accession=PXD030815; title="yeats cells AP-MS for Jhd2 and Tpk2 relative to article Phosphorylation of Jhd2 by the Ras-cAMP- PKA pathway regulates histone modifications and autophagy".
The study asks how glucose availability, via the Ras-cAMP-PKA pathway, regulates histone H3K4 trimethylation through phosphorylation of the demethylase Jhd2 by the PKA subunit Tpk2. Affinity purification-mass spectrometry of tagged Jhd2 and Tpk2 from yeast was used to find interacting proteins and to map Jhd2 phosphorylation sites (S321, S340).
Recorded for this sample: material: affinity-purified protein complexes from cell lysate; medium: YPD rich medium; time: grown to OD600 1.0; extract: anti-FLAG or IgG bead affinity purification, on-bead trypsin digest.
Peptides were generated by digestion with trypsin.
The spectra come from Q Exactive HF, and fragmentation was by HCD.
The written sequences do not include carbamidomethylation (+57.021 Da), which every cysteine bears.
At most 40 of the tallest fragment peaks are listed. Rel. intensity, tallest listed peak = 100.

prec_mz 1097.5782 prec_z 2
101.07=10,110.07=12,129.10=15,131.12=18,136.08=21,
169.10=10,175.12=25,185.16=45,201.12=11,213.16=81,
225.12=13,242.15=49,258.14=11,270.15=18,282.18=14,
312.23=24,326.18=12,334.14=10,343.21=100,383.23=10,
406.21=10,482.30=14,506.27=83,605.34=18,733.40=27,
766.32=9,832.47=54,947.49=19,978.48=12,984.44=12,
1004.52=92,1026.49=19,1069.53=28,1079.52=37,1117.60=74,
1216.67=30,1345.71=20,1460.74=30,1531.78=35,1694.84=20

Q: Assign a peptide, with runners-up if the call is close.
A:
#1 VIVSTYADEVLGDVQVYPAR | 99%

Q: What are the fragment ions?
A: y3 = 343.21, y9 = 1004.52, y4 = 506.27, b2 = 213.16, y10 = 1117.60, y7 = 832.47, a2 = 185.16, y14 = 1531.78, y11 = 1216.67, y13 = 1460.74, y6 = 733.40, y1 = 175.12, b3 = 312.23, immonium Y = 136.08, y15 = 1694.84, y12 = 1345.71, y8 = 947.49, y5 = 605.34, b5-H2O = 482.30, b9 = 978.48, y3-NH3 = 326.18, int PA = 169.10, immonium Q = 101.07

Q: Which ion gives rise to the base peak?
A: m/z 343.21 corresponds to y3, i.e. the last 3 residues (PAR), charge 1+.

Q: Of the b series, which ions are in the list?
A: b2, b3 and b9.